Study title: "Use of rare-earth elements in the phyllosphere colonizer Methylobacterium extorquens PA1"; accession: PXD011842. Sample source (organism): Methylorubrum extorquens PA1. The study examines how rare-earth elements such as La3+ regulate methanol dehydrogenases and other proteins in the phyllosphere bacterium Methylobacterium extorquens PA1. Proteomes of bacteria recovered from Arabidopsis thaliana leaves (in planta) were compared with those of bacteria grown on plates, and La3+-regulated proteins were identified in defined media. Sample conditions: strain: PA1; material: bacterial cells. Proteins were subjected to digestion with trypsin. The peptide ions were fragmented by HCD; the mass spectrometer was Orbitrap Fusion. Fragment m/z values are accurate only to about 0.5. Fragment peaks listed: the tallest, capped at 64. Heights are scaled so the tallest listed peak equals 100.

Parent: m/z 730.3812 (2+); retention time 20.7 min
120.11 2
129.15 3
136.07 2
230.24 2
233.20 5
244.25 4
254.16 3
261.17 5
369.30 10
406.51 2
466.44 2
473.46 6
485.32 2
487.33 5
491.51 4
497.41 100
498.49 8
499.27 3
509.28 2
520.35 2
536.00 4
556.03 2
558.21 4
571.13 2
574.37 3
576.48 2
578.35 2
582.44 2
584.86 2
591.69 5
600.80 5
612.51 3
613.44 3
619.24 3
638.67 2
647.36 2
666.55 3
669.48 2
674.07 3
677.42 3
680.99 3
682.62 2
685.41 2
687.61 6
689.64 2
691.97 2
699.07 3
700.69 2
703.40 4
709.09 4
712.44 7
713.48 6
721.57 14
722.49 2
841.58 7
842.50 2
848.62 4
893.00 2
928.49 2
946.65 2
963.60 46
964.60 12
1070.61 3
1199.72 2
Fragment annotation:
244.25	y2
497.41	y4
612.51	y5
841.58	y7
1070.61	y9
536.00	y9^2
674.07	y11^2
261.17	b2
491.51	b4
848.62	b7
963.60	b8
129.15	y1-H2O
473.46	b4-H2O
946.65	b8-NH3
233.20	a2
721.57	precursor-H2O^2
498.49	y4 13C
842.50	y7 13C
964.60	b8 13C
Candidate sequences:
1. LFETKNDDPRPK	99%
Chemical formula: C64H102N18O21
Precursor error: +0.8 ppm
Matched intensity: 64%
Cleavages seen: 8 of 11
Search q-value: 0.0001
Residues the ladder does not order: N6-D7, P9-R10, P11-K12